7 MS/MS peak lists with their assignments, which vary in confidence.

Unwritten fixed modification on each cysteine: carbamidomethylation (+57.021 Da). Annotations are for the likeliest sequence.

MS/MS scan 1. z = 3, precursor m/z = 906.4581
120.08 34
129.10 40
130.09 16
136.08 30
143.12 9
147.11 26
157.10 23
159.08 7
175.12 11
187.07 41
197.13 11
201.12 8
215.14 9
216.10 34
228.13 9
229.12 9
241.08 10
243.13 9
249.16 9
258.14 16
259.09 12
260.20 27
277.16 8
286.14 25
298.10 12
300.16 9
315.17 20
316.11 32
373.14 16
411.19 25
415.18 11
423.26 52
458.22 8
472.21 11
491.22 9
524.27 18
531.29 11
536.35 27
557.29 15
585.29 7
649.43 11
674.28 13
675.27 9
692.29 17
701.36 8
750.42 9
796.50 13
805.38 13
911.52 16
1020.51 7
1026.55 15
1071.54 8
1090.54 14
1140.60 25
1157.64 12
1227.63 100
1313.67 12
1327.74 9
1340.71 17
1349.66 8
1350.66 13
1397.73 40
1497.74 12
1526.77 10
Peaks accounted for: none
Match: no reliable match

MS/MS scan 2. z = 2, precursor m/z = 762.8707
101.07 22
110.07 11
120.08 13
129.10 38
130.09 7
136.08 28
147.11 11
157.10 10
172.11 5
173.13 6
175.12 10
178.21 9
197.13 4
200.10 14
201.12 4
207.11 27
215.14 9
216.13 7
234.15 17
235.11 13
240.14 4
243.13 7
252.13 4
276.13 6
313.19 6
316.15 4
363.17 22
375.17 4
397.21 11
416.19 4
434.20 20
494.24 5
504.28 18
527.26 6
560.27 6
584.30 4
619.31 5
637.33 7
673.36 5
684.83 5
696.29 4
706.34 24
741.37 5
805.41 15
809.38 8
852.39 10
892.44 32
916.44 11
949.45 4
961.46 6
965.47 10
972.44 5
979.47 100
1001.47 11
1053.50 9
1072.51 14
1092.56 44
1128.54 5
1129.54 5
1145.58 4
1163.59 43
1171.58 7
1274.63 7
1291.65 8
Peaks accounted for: {"147.11": "y1", "234.15": "y2", "397.21": "y3", "560.27": "y4", "673.36": "y5", "916.44": "y7", "1053.50": "y8", "527.26": "y8^2", "684.83": "y11^2", "243.13": "b2", "129.10": "y1-H2O", "130.09": "y1-NH3", "216.13": "y2-H2O", "215.14": "a2", "110.07": "immonium H", "136.08": "immonium Y"}
Match: [+42.0106]-ISDLHNELYYSK isolated at M+1
Match confidence: near certain
Other possibilities: none
Chemical formula: C69H102N16O23; Intensity explained: 23%; Order not shown by the fragments: D3-L4, N6-E7

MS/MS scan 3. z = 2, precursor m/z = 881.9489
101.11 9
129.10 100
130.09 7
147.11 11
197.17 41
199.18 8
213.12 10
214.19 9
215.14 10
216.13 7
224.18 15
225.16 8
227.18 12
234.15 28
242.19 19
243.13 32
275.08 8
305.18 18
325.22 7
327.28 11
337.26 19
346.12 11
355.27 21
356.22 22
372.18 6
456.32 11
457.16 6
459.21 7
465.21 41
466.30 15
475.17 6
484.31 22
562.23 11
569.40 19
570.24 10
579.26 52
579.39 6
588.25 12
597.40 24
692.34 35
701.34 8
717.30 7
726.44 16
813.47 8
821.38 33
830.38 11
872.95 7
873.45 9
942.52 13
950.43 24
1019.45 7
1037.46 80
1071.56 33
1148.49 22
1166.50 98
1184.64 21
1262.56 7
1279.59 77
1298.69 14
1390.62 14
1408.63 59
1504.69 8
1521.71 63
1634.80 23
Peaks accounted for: {"147.11": "y1", "234.15": "y2", "305.18": "y3", "465.21": "y4", "579.26": "y5", "692.34": "y6", "821.38": "y7", "950.43": "y8", "1037.46": "y9", "1166.50": "y10", "1279.59": "y11", "1408.63": "y12", "1521.71": "y13", "1634.80": "y14", "242.19": "b2", "355.27": "b3", "484.31": "b4", "597.40": "b5", "726.44": "b6", "813.47": "b7", "942.52": "b8", "1071.56": "b9", "1184.64": "b10", "1298.69": "b11", "129.10": "y1-H2O", "130.09": "y1-NH3", "216.13": "y2-H2O", "562.23": "y5-NH3", "1019.45": "y9-H2O", "1148.49": "y10-H2O", "1262.56": "y11-NH3", "1390.62": "y12-H2O", "1504.69": "y13-NH3", "224.18": "b2-H2O", "225.16": "b2-NH3", "337.26": "b3-H2O", "466.30": "b4-H2O", "579.39": "b5-H2O", "101.11": "a1", "214.19": "a2", "327.28": "a3", "456.32": "a4", "569.40": "a5", "872.95": "precursor-H2O^2", "873.45": "precursor-NH3^2", "199.18": "internal LL-CO", "215.14": "internal LE-CO", "227.18": "internal LL", "243.13": "internal LE", "275.08": "internal NC", "346.12": "internal ESE", "356.22": "internal LLE", "372.18": "internal EIE", "459.21": "internal EIES", "475.17": "internal ESEE"}
Match: KLLEIESEELNCASK
Match confidence: near certain
Other possibilities: none
Chemical formula: C74H127N19O28S; Precursor error: +0.8 ppm; Intensity explained: 92%; Order not shown by the fragments: none

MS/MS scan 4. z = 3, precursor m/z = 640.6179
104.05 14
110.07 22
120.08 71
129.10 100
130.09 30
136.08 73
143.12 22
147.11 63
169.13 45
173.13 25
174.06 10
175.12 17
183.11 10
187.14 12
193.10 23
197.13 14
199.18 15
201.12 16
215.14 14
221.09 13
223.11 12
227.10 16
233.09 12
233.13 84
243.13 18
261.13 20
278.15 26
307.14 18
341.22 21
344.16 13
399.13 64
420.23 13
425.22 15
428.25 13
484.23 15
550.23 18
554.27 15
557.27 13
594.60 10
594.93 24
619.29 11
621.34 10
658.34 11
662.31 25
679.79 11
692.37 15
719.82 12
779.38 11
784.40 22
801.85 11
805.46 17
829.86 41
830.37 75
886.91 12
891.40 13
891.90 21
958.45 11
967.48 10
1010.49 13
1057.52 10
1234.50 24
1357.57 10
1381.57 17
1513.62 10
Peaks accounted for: {"147.11": "y1", "278.15": "y2", "425.22": "y3", "554.27": "y4", "662.31": "y10^2", "719.82": "y11^2", "829.86": "y13^2", "261.13": "b2", "129.10": "y1-H2O", "130.09": "y1-NH3", "197.13": "b2-CH4SO", "233.13": "a2", "104.05": "immonium M", "120.08": "immonium F", "136.08": "immonium Y", "830.37": "y13^2 isotope"}
Match: M[+15.9949]LGYDSEFRYSEFMK isolated at M+1
Match confidence: near certain
Other possibilities: none
Chemical formula: C86H123N19O27S2; Intensity explained: 46%; Order not shown by the fragments: M1-L2, G3-Y4, S6-S11

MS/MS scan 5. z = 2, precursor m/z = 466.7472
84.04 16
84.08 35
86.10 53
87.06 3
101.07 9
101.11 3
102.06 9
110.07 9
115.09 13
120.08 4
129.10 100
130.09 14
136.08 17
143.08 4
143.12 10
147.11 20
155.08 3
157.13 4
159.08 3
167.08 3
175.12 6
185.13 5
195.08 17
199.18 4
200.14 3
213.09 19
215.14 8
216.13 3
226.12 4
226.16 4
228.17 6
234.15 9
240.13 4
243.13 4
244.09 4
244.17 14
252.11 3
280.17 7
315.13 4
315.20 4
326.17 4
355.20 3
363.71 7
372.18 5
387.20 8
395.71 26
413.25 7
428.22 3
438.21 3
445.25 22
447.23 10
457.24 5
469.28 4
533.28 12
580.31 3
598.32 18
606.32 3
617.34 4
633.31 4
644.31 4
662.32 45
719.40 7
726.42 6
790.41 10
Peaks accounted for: {"147.11": "y1", "244.17": "y2", "315.20": "y3", "533.28": "y5", "662.32": "y6", "790.41": "y7", "395.71": "y7^2", "129.10": "y1-H2O", "130.09": "y1-NH3", "226.16": "y2-H2O", "469.28": "y5-CH4SO", "598.32": "y6-CH4SO", "644.31": "y6-H2O", "726.42": "y7-CH4SO", "363.71": "y7-CH4SO^2", "387.20": "y7-NH3^2", "457.24": "precursor-H2O^2", "84.04": "immonium E-H2O", "84.08": "immonium K-NH3", "101.11": "immonium K", "102.06": "immonium E"}
Match: [+42.0106]-VKEAM[+15.9949]APK isolated at M+1
Match confidence: very likely
Other possibilities: none
Chemical formula: C40H70N10O13S; Intensity explained: 53%; Order not shown by the fragments: A4-M5

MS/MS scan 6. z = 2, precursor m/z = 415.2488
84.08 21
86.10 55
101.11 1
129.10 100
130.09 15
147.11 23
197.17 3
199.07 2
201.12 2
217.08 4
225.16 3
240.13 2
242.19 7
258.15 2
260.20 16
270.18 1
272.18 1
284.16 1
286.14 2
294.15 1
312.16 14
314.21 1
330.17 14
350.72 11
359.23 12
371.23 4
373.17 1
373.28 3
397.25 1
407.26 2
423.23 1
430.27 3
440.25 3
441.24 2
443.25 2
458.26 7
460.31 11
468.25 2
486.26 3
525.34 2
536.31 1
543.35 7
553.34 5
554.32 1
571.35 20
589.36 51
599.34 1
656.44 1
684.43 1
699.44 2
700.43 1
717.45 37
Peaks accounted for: {"147.11": "y1", "260.20": "y2", "373.28": "y3", "460.31": "y4", "589.36": "y5", "717.45": "y6", "359.23": "y6^2", "240.13": "b2", "129.10": "y1-H2O", "130.09": "y1-NH3", "242.19": "y2-H2O", "571.35": "y5-H2O", "699.44": "y6-H2O", "700.43": "y6-NH3", "350.72": "y6-NH3^2", "199.07": "internal ES-H2O", "201.12": "internal SL", "217.08": "internal ES", "258.15": "internal KE", "312.16": "internal ESL-H2O", "314.21": "internal SLL", "330.17": "internal ESL", "443.25": "internal ESLL", "458.26": "internal KESL", "84.08": "immonium K-NH3", "86.10": "immonium L/I", "101.11": "immonium K"}
Match: [-18.0106]-EKESLLK isolated at M+1
Match confidence: near certain
Other possibilities: none
Chemical formula: C37H65N9O12; Intensity explained: 89%; Order not shown by the fragments: none

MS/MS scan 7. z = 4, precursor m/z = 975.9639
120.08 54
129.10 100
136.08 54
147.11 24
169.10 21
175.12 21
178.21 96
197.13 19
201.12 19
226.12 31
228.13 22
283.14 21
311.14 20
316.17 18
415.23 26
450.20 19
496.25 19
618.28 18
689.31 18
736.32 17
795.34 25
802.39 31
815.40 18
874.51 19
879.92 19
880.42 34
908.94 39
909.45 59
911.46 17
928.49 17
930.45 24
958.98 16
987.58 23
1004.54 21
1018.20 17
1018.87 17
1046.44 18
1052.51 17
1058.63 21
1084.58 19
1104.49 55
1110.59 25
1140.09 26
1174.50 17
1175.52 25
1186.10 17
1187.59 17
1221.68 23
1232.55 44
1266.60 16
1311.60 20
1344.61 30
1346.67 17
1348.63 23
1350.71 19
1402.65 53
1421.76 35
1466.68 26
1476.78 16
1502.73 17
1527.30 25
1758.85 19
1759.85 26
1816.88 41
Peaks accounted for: none
Match: unassigned

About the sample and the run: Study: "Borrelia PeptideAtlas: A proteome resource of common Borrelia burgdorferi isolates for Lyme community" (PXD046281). This one is from Borreliella burgdorferi.